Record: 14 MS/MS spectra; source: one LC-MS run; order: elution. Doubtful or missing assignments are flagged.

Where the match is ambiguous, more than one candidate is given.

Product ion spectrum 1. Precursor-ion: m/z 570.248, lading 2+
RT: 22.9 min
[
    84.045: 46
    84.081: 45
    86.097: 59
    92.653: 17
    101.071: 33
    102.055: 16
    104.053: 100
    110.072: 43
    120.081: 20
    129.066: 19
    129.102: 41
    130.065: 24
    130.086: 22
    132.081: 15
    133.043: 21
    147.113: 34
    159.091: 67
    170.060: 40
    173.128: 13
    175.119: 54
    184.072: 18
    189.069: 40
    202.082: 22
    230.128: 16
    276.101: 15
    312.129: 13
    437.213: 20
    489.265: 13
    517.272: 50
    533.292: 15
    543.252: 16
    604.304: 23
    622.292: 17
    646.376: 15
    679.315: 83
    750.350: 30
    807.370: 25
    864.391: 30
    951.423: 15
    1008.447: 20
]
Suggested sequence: MGSGGAGGQFDR
Match probability: 99%
Taxon: Sparus aurata
Annotated peaks:
Q-NH3 immonium 84.045
Q immonium 101.071
M immonium 104.053
F immonium 120.081
y1 175.119
GSG-H2O internal 184.072
b2 189.069
GSG internal 202.082
b3 276.101
y3 437.213
y5 622.292
y6 679.315
y7 750.350
y8 807.370
y9 864.391
y10 951.423
y11 1008.447

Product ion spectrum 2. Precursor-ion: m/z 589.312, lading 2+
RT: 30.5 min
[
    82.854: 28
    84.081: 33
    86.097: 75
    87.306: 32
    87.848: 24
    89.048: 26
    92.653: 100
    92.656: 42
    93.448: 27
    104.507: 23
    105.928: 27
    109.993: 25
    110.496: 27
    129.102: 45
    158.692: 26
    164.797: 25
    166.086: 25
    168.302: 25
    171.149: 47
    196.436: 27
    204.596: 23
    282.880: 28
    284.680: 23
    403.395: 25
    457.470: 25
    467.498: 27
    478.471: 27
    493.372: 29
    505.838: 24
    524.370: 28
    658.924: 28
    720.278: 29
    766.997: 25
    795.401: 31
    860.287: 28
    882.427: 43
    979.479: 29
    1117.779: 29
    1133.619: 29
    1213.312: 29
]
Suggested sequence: VVPSTSYAPTR
Match probability: 90%
Taxon: Sparus aurata
Annotated peaks:
a2 171.149
y7 795.401
y8 882.427
y9 979.479

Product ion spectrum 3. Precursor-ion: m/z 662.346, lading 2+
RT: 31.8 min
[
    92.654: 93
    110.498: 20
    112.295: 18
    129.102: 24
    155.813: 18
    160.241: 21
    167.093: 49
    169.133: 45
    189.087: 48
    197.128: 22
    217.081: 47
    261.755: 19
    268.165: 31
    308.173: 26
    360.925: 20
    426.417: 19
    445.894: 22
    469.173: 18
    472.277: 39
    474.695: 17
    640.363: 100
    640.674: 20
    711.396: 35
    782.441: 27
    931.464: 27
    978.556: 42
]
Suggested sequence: SEEPVAAPAPVEK
Match probability: 99%
Taxon: Sparus aurata
Annotated peaks:
y1-H2O 129.102
PV-CO internal 169.133
a2 189.087
PV internal 197.128
b2 217.081
PVA internal 268.165
y4 472.277
y6 640.363
y7 711.396
y8 782.441
b10-H2O 931.464
y10 978.556

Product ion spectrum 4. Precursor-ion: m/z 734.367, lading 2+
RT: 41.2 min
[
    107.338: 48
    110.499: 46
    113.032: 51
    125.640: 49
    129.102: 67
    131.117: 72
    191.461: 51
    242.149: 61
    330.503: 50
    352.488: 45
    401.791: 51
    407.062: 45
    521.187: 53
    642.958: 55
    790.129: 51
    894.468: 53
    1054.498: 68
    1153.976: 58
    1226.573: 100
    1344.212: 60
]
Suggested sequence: IQTAC[Carbamidomethyl]FDTIRDK
Match probability: 90%
Taxon: Sparus aurata
Annotated peaks:
y1-H2O 129.102
b2 242.149
y7 894.468
y8 1054.498
y10 1226.573

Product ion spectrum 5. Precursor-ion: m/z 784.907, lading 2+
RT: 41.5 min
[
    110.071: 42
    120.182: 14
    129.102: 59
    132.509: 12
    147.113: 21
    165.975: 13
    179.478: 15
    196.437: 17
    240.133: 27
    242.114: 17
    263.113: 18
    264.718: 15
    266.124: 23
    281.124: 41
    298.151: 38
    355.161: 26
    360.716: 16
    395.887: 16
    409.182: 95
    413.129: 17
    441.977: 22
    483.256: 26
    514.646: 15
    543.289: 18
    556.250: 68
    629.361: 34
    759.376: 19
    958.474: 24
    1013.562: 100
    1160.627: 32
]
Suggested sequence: [Acetyl]-THQFPSLSPEQKK
Match probability: 90%
Taxon: Sparus aurata
Annotated peaks:
H immonium 110.071
y1-H2O 129.102
y1 147.113
b2-H2O 263.113
HQ internal 266.124
b2 281.124
PEQ internal 355.161
b3 409.182
PEQK internal 483.256
b4 556.250
y5 629.361
y9 1013.562
y10 1160.627

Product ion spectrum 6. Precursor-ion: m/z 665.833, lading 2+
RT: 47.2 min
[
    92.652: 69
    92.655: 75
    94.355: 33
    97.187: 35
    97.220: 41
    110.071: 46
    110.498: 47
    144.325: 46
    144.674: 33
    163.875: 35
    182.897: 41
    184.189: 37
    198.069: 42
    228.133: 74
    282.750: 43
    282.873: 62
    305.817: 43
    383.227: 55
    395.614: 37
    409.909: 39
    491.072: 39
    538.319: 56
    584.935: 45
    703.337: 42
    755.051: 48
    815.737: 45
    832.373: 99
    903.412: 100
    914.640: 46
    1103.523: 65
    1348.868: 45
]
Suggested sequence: LNSLAEEAEQAR
Match probability: 90%
Taxon: Sparus aurata
Annotated peaks:
b2 228.133
y6 703.337
y7 832.373
y8 903.412
y10 1103.523

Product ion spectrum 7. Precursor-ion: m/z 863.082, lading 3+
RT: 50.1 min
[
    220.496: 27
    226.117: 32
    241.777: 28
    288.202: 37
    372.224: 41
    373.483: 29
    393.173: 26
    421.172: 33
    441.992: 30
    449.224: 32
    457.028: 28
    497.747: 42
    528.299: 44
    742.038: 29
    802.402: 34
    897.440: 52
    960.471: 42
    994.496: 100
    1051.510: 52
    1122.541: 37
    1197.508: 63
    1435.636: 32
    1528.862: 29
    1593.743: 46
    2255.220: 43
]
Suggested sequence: GAPGDRGEAGPAGPAGFAGPPGADGQPGAK
Match probability: 60%
Annotated peaks:
b3 226.117
y4 372.224
y10++ 449.224
y11++ 497.747
y10 897.440
y11 994.496
y12 1051.510
y13 1122.541
b19 1593.743

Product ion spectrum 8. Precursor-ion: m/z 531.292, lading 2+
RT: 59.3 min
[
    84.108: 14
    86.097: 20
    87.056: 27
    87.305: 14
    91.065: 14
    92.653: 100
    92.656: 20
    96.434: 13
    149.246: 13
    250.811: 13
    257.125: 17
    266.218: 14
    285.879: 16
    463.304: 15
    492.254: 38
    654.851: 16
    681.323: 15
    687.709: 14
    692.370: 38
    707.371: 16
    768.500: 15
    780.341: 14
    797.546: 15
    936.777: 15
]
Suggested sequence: AANLSLPGYR
Match probability: 90%
Taxon: Sparus aurata
Annotated peaks:
L/I immonium 86.097
N immonium 87.056
b3 257.125
y4 492.254
y6 692.370
b8-NH3 707.371

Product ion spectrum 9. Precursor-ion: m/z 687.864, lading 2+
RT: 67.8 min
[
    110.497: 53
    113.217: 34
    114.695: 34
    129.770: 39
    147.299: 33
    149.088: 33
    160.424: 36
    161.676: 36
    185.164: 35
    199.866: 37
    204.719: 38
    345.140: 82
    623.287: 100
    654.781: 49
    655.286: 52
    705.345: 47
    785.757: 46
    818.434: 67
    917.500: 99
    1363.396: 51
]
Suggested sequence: TNEIVILSGEGSR
Match probability: 90%
Taxon: Sparus aurata
Annotated peaks:
b3 345.140
y7 705.345
y8 818.434
y9 917.500

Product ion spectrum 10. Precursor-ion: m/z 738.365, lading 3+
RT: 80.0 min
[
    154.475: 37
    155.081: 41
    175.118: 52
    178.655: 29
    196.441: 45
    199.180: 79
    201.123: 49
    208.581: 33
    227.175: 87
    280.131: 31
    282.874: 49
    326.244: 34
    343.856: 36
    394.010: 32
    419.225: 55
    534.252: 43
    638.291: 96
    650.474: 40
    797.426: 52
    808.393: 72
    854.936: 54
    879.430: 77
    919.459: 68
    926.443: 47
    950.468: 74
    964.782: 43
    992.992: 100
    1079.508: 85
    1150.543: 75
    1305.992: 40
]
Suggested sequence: EVFEDAVEVRLPPGQNGSNR
Match probability: 90%
Taxon: Sparus aurata
Annotated peaks:
y1 175.118
a2 201.123
y15++ 797.426
y16++ 854.936
b17++ 919.459
y9 926.443
y18++ 992.992

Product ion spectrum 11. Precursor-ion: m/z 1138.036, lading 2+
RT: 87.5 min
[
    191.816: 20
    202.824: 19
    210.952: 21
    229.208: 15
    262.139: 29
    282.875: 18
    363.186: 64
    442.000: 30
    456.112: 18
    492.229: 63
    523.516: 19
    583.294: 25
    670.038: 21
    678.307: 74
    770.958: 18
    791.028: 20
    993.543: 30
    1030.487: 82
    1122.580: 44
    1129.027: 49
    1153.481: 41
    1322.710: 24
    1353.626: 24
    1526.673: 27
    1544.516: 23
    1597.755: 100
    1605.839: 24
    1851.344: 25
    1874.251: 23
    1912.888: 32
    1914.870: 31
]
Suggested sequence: TNPNRPITVESLC[Carbamidomethyl]DWETDK
Match probability: 99%
Taxon: Sparus aurata
Annotated peaks:
y2 262.139
y3 363.186
y4 492.229
b5 583.294
y5 678.307
b9 993.543
y17++ 1030.487
b10 1122.580
p-H2O++ 1129.027
y9 1153.481
b12 1322.710
b14 1597.755
b16 1912.888

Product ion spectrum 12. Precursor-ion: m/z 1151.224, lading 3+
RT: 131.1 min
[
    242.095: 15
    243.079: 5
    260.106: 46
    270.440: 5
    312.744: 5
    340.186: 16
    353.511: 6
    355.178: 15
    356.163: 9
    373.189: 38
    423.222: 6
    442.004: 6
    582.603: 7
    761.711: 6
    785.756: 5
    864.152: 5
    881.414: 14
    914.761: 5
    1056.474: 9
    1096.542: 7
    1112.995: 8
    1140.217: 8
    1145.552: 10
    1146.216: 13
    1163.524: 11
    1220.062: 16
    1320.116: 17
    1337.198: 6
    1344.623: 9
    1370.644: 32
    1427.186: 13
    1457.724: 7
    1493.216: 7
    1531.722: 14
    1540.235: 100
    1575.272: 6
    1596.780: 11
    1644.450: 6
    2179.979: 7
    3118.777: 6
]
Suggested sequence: QMLPELTSLLTNPREMGNSDETIASTC[Carbamidomethyl]STVR
Match probability: 90%
Taxon: Sparus aurata
Annotated peaks:
b2-H2O 242.095
b2-NH3 243.079
b2 260.106
LPE internal 340.186
b3-H2O 355.178
b3-NH3 356.163
b3 373.189
y8 881.414
y20++ 1112.995
p-NH3+++ 1145.552
y21++ 1163.524
y22++ 1220.062
y24++ 1320.116
y25++ 1370.644
y26++ 1427.186
y28-NH3++ 1531.722
y28++ 1540.235
y29++ 1596.780

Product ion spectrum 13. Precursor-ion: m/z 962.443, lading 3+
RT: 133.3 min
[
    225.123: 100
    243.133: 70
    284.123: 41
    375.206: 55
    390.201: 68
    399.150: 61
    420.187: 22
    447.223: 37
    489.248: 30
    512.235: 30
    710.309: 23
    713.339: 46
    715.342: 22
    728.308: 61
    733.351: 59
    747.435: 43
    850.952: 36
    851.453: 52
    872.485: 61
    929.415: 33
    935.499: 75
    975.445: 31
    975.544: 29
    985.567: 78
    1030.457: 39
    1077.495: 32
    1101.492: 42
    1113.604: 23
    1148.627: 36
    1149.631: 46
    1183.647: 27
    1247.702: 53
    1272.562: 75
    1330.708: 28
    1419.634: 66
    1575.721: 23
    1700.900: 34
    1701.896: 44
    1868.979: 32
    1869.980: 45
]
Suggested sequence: [Acetyl]-SLFGTNAGFGTGGTGVFGNATTDSHNPMK
Match probability: 90%
Taxon: Sparus aurata
Annotated peaks:
b2-H2O 225.123
b2 243.133
y3 375.206
b3 390.201
FGTN internal 420.187
b4 447.223
y4 489.248
y6 713.339
b7-H2O 715.342
b7 733.351
y8 929.415
y9 1030.457
b11-H2O 1077.495
y10 1101.492
y12 1272.562
y13 1419.634
y15 1575.721
Another precursor seems to contribute: KGSITSVQAIYVPADDLTDPAPATTFAHLDATTVLSR, 4+, precursor 961.50. Ions: y7 747.435, b9 872.485, y9 975.544, b10 985.567, b11 1148.627, y11 1183.647, b12 1247.702, y12 1330.708, y16 1700.900, y18 1868.979

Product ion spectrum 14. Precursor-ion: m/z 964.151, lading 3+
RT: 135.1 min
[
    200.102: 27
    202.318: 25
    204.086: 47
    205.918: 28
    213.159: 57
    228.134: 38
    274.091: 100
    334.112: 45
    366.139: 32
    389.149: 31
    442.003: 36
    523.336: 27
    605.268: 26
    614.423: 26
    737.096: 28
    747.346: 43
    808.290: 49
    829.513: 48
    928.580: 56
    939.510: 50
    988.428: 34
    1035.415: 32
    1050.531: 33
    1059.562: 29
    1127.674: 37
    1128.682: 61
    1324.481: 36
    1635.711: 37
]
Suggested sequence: VLDC[Carbamidomethyl]LQPHMDDPDVQAQVQVLSAALK
Match probability: 60%
Annotated peaks:
b2 213.159
LDC[Carbamidomethyl] internal 389.149
b10++ 605.268
y8 829.513
y9 928.580
y11 1127.674
b14 1635.711

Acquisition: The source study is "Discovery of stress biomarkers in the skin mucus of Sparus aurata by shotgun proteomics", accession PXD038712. The sample comes from Sparus aurata. Sample conditions: material: skin mucus; treatment: hypoxia. Peptides were generated by digestion with trypsin. The instrument was Q Exactive.